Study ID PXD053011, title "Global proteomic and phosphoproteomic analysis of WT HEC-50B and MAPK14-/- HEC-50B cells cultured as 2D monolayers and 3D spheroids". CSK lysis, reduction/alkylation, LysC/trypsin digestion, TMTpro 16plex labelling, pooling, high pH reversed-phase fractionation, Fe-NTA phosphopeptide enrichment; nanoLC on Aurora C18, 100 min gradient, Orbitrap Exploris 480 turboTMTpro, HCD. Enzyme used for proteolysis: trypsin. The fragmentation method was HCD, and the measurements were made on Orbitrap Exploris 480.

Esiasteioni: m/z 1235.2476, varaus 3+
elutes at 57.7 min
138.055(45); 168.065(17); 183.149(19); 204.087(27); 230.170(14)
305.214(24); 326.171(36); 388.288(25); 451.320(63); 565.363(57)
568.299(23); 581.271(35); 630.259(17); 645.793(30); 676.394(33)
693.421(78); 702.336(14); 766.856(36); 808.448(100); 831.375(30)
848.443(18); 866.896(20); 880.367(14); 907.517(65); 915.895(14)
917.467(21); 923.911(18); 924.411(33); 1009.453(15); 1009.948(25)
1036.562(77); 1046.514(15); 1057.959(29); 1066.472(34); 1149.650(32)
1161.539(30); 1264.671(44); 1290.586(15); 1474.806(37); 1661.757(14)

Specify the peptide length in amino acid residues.
It contains 26 residues.

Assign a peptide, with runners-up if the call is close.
{"[+304.2071]-EREES[+79.9663]EDELEEANGNNPIDIEVDQNK[+304.2071]": "firm, 99%"}

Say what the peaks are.
451.320 → y1
565.363 → y2
693.421 → y3
808.448 → y4
907.517 → y5
1036.562 → y6
1149.650 → y7
1264.671 → y8
1474.806 → y10
848.443 → b4
630.259 → b7^2+
880.367 → b11^2+
676.394 → y3-17
917.467 → b5-98
1046.514 → b6-98
1161.539 → b7-98
581.271 → b7-98^2+
1290.586 → b8-98
645.793 → b8-98^2+
702.336 → b9-98^2+
766.856 → b10-98^2+
1661.757 → b11-98
831.375 → b11-98^2+
866.896 → b12-98^2+
923.911 → b13-98^2+
1009.453 → b15-98^2+
1066.472 → b16-98^2+
326.171 → int PID
568.299 → int PIDIE
305.214 → cleaved tag
924.411 → b13-98^2+ isotope
1009.948 → b15-98^2+ isotope